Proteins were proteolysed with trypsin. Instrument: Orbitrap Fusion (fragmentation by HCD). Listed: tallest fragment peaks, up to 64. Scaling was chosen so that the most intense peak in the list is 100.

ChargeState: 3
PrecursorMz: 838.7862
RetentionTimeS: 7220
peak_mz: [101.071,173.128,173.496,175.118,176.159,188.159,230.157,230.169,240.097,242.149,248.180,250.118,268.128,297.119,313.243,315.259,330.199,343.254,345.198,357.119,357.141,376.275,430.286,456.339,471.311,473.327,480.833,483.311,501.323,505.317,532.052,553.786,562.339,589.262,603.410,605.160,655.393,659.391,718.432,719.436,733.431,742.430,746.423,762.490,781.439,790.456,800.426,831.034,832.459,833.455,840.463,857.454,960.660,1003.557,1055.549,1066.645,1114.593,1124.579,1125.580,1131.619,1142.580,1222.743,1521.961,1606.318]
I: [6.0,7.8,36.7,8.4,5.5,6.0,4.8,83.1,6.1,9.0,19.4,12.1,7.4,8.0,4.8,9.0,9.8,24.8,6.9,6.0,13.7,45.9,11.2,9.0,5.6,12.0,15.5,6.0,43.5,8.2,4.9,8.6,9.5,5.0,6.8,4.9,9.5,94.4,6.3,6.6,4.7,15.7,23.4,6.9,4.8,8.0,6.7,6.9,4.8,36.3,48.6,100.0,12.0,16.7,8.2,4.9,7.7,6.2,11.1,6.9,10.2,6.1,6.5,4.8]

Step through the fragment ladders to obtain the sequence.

The neutral mass is 2513.337 Da for the 3+ precursor at m/z 838.7862.

From the C-terminus, the y series, with water plus one proton (19.018) as its origin:
y1 376.275: +357.257 = K(+229.16)
y2 505.317: +129.042 = E
y3 562.339: +57.022 = G
y4 659.391: +97.052 = P
y5 746.423: +87.032 = S
y6 833.455: +87.032 = S
y8 1003.557: +170.102 = a mass that would fit A + V, or G + L/I
y9 1131.619: +128.062 = Q
The gap from the last y ion to the whole peptide (MH+) is 1382.73, which corresponds to a gap, not read here

Take a proton (1.007) as the start and read the b series from the N-terminus:
b1 343.254: +342.247 = L/I with the terminal +229.16
b2 430.286: +87.032 = S
b3 501.323: +71.037 = A
b5 655.393: +154.070 = a mass that would fit G + P
b6 742.430: +87.037 = S
b7 857.454: +115.024 = D
b9 1055.549: +198.095 = a mass that would fit P + T
b10 1142.580: +87.031 = S

b 1142.580 plus y 1131.619 differs from the neutral mass plus two protons by 241.15 = a mass that would fit L/I + Q

What the steps support is (tmt)-LSA[154.070 Da]SD[198.095 Da]S[241.15 Da]Q[170.102 Da]SSPGEK(tmt); they leave the rest open. Leu and Ile weigh the same, so both are written L.

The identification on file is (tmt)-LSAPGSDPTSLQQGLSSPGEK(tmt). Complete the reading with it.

154.070: PG, 154.074 by calculation
198.095: PT, 198.100 by calculation
241.15: LQ, 241.143 by calculation
170.102: GL, 170.106 by calculation
The whole peptide comes to 2513.338 Da, against 2513.337 measured.

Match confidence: 99%
Peak annotations: b7 857.45, y4 659.39, whole tag 230.17, y1 376.28, b3 501.32, y6 833.46, b1 343.25, y5 746.42, y8 1003.56, b6 742.43, int PGSD 357.14, a3 473.33, b2 430.29, b10 1142.58, y4^2 330.20, b5 655.39, y3 562.34, int LQ 242.15, a1 315.26, b9 1055.55, y2 505.32, y9-17 1114.59, y9 1131.62, b10-18 1124.58, b3-18 483.31, imm(Q) 101.07